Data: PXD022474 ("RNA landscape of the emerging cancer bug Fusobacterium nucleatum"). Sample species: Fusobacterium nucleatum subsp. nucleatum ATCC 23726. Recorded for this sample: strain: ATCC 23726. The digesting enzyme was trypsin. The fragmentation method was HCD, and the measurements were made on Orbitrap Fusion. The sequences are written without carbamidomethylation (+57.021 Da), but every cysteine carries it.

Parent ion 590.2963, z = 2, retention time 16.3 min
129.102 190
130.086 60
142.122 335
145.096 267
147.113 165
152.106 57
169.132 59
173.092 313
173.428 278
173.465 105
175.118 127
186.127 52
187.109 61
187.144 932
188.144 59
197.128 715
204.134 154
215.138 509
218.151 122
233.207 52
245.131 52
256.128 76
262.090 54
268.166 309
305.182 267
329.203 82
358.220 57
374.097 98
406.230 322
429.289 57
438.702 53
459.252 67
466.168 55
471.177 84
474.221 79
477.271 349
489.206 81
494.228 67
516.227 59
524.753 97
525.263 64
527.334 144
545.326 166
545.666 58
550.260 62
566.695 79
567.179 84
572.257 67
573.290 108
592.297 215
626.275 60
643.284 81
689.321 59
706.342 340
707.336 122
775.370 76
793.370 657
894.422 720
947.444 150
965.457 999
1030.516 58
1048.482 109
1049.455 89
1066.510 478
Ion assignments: y(10) (965.457) | a(2) (187.144) | y(9) (894.422) | b(2)-H2O (197.128) | y(8) (793.370) | b(2) (215.138) | y(11) (1066.510) | y(5) (477.271) | y(7) (706.342) | y(4) (406.230) | internal-TA (173.092) | b(3)-H2O (268.166) | internal-TA-CO (145.096) | y(3) (305.182) | y(6) (592.297) | y(1)-H2O (129.102) | y(1) (147.113) | y(2) (204.134) | y(10)-H2O (947.444) | y(11)-H2O (1048.482) | y(11)-H2O(2+) (524.753) | y(11)-NH3 (1049.455) | y(10)-H2O(2+) (474.221) | y(8)-H2O (775.370) | y(5)-H2O (459.252) | y(2)-NH3 (187.109) | y(1)-NH3 (130.086) | y(7)-NH3 (689.321) | y(9)-H2O(2+) (438.702)
Candidate: ITATSNDATTGK (firm, 99%)
PTMs: none
Calculated mass: 1178.5779 Da
Precursor mass error: +0.1 ppm
Share of listed intensity explained: 73%
Backbone bonds with an ion: 11 of 11
Organism: Fusobacterium nucleatum
Residues whose order the peaks leave open: none